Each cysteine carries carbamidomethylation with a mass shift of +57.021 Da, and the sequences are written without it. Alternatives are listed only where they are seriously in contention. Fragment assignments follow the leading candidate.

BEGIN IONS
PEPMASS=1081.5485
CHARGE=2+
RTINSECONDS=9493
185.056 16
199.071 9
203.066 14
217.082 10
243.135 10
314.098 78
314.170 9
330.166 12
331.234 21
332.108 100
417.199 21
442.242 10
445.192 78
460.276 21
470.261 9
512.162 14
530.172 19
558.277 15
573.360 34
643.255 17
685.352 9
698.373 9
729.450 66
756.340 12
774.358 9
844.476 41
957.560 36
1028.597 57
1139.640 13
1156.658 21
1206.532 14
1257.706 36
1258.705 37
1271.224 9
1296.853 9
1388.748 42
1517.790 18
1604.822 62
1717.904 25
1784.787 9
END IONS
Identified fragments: y3 +ALK at 331.234 | y4 +E at 460.276 | y5 +L at 573.360 | y7 +GV at 729.450 | y8 +D at 844.476 | y9 +I at 957.560 | y10 +A at 1028.597 | y11 +Q at 1156.658 | y12 +T at 1257.706 | y13 +M at 1388.748 | y14 +E at 1517.790 | y15 +S at 1604.822 | y16 +I at 1717.904 | b2 +DS at 203.066 | b3 +E at 332.108 | b4 +I at 445.192 | b5 +I at 558.277 | b7 +SE at 774.358 | y11-NH3 at 1139.640 | b2-H2O at 185.056 | b3-H2O at 314.098 | b7-H2O at 756.340 | a4 at 417.199 | internal SE-H2O at 199.071 | internal SE at 217.082 | internal EI at 243.135 | internal LEA at 314.170 | internal SEI at 330.166 | y12 iso1 at 1258.705
Likeliest peptide: DSEIISEMTQAIDGVLEALK - 99%
Chemical formula: C92H156N22O35S
Error: +0.0 ppm
Matched intensity: 88%
Cleavages seen: 15 of 19
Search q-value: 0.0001
Species: Sparus aurata

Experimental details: This one is from Sparus aurata. Sample details: material: liver; trial: overcrowding; time: 54 days. Proteolytic enzyme: trypsin. The instrument used was Q Exactive.